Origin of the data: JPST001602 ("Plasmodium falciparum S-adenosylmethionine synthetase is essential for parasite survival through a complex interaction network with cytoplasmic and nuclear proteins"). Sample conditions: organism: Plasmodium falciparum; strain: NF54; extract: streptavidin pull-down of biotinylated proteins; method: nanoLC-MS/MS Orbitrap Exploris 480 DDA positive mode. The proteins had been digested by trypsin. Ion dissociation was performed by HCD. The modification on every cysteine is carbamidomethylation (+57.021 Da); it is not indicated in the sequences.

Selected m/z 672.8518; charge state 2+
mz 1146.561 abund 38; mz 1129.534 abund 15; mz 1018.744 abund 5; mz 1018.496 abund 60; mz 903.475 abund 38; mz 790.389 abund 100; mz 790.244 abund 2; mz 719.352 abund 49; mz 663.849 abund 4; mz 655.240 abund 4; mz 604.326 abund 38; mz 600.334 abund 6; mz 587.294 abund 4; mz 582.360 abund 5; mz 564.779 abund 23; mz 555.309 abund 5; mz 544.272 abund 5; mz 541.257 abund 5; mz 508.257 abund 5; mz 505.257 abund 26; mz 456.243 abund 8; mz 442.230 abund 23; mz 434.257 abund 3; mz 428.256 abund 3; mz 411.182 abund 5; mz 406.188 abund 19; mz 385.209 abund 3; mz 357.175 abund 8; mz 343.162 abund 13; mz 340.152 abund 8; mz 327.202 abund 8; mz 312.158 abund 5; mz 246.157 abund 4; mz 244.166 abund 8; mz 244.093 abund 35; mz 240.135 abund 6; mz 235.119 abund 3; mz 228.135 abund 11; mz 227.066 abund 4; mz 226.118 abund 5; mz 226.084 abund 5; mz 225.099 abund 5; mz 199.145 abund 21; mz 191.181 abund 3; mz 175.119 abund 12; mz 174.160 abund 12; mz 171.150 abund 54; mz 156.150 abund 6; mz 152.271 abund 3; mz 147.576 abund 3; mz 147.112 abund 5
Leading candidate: VVQDIADVVCAR 0.99
Chemical formula: C56H97N17O19S
Calculated monoisotopic mass: 1343.6867 Da
Share of listed intensity explained: 82%
Backbone bonds with an ion: 10 of 11
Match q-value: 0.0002
Neutral mass: 1343.689 Da
Stretches of unproven order: none
Matched peaks:
| m/z | ion |
|---|---|
| 175.119 | y1 |
| 246.157 | y2 |
| 406.188 | y3 |
| 505.257 | y4 |
| 604.326 | y5 |
| 719.352 | y6 |
| 790.389 | y7 |
| 903.475 | y8 |
| 1018.496 | y9 |
| 1146.561 | y10 |
| 199.145 | b2 |
| 327.202 | b3 |
| 442.230 | b4 |
| 587.294 | y5-NH3 |
| 1129.534 | y10-NH3 |
| 564.779 | y10-H2O++ |
| 171.150 | a2 |
| 663.849 | precursor-H2O++ |
| 228.135 | VQ internal |
| 244.093 | QD internal |
| 343.162 | VQD internal |
| 357.175 | QDI internal |
| 385.209 | ADVV internal |
| 456.243 | VQDI internal |